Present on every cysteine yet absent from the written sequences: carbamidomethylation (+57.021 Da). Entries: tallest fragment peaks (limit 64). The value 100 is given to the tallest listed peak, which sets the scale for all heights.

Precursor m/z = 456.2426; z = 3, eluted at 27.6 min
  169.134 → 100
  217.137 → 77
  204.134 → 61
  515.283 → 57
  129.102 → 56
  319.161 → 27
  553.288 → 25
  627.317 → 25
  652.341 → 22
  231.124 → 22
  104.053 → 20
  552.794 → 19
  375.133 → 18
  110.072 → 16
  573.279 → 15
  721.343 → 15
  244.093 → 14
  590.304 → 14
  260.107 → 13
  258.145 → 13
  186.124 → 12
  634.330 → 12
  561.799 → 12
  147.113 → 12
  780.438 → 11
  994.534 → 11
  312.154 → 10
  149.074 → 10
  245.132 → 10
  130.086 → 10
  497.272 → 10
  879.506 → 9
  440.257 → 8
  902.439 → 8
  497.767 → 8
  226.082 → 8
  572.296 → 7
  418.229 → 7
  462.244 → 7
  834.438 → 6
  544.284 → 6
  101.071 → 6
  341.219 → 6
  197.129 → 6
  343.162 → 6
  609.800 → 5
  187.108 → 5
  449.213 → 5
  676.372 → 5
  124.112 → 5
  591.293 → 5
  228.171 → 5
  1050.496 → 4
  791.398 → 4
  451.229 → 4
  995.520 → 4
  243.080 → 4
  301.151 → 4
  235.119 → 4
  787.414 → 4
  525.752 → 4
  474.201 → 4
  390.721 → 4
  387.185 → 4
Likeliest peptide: IMQDVKHPVDGK [almost certain, 99%]
PTMs: none | Elemental formula: C59H99N17O18S | Calculated mass: 1365.7075 Da | Mass error: -1.1 ppm | Explained intensity: 81% | Cleavages seen: 11 of 11 | Protein match: Transferrin receptor protein 1 (Tfrc, Q62351) | Residues: 512-523 | Precursor neutral mass: 1365.706 Da
Annotated peaks: 101.071 immonium Q, 104.053 immonium M, 110.072 immonium H, 129.102 y1-H2O, 130.086 y1-NH3, 147.113 y1, 169.134 internal PV-CO, 186.124 y2-H2O, 187.108 y2-NH3, 197.129 internal PV, 204.134 y2, 217.137 a2, 228.171 internal VK, 235.119 internal HP, 244.093 internal QD, 245.132 b2, 258.145 y5++, 260.107 internal MQ, 301.151 y3-H2O, 312.154 internal PVD, 319.161 y3, 343.162 internal QDV, 375.133 internal MQD, 390.721 y7++, 418.229 y4, 440.257 y8++, 449.213 internal HPVD, 474.201 internal MQDV, 497.272 y5-H2O, 497.767 y9++, 515.283 y5, 552.794 y10-H2O++, 553.288 y10-NH3++, 561.799 y10++, 627.317 y11++, 634.330 y6-H2O, 652.341 y6, 780.438 y7, 879.506 y8, 994.534 y9

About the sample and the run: The biological material was derived from Mus musculus. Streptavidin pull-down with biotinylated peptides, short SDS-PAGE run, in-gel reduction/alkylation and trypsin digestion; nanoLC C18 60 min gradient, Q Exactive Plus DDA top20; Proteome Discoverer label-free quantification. Peptides were produced with trypsin as the protease. Fragmentation = HCD.